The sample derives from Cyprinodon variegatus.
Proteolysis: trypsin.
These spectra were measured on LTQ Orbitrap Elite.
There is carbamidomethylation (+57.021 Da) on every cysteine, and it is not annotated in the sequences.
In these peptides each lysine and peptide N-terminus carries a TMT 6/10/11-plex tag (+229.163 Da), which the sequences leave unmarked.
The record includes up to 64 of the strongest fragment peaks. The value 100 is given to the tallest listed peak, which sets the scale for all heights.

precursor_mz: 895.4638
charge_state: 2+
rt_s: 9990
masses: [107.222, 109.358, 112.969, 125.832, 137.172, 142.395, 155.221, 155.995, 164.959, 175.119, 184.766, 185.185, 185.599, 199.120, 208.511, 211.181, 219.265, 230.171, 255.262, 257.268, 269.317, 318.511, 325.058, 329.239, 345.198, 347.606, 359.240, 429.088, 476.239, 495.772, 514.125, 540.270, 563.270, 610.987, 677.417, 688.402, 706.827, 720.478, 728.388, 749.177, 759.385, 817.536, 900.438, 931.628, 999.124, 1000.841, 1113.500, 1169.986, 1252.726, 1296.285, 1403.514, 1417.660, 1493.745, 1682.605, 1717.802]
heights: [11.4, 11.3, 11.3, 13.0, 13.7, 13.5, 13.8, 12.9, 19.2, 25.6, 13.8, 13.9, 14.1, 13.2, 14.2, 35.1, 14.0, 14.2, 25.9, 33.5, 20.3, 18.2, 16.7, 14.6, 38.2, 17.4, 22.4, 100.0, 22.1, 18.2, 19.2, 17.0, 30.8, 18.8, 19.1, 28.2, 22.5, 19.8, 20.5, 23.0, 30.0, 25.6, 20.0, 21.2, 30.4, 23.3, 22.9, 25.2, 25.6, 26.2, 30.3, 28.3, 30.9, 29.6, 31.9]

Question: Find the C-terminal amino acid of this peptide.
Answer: Arginine (R)

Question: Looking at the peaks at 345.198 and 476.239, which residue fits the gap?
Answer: Subtraction gives 131.041, which matches the residue mass of methionine (M) (131.040).

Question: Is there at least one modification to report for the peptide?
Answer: No modification to report.

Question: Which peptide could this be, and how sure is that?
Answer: DMSPVLDDITDAIR
Match probability: 0.99

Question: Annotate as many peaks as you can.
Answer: b1 345.20, b3 563.27, b5 759.39, y6 688.40, y1 175.12, y3 359.24, b2 476.24, y8-H2O 900.44, tag ion 230.17